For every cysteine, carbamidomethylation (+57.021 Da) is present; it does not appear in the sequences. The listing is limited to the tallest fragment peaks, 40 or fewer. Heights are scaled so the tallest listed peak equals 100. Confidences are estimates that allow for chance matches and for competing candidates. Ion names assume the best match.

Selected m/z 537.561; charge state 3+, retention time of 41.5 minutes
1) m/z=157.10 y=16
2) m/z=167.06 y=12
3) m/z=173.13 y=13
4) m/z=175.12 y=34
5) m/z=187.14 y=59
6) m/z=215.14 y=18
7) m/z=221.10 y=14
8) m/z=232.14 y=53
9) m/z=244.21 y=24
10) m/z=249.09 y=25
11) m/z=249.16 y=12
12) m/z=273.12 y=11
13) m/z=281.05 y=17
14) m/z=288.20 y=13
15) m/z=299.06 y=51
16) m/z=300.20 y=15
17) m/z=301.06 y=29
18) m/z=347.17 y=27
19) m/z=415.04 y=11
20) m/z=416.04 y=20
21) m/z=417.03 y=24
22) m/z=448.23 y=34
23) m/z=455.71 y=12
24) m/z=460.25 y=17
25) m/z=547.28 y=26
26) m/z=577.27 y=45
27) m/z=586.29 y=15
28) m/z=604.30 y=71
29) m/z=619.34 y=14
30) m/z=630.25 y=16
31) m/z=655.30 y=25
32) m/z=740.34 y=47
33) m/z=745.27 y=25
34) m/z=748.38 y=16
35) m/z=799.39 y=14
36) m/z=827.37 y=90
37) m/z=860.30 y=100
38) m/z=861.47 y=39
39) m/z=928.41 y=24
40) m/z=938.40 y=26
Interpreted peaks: y1 +R 175.12, y2 +G 232.14, y3 +D 347.17, y4 +I 460.25, y5 +S 547.28, y6 +G 604.30, b5 630.25, b6 +D 745.27, b7 +D 860.30, y6-H2O 586.29
Proposed sequence: NRDEDDDFGSIDGR
How sure: 0.99
Molecular formula: C63H95N21O29; Cleavages seen: 9 of 13; Source protein: Importin, putative (EHI_001760, C4M5I7); Position in protein: 354-367; Protein's organism: Entamoeba histolytica; Measured neutral mass: 1609.661 Da
Likely co-fragmented peptide: M(ox)TSYESWR (2+, m/z 538.23): b2 249.09, y3 448.23, y4 577.27, y5 740.34, y6 827.37, y7 928.41

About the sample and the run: The material is from Entamoeba histolytica HM-1:IMSS. Digestion of the proteins employed trypsin. Mass spectrometer used: Orbitrap Fusion Lumos.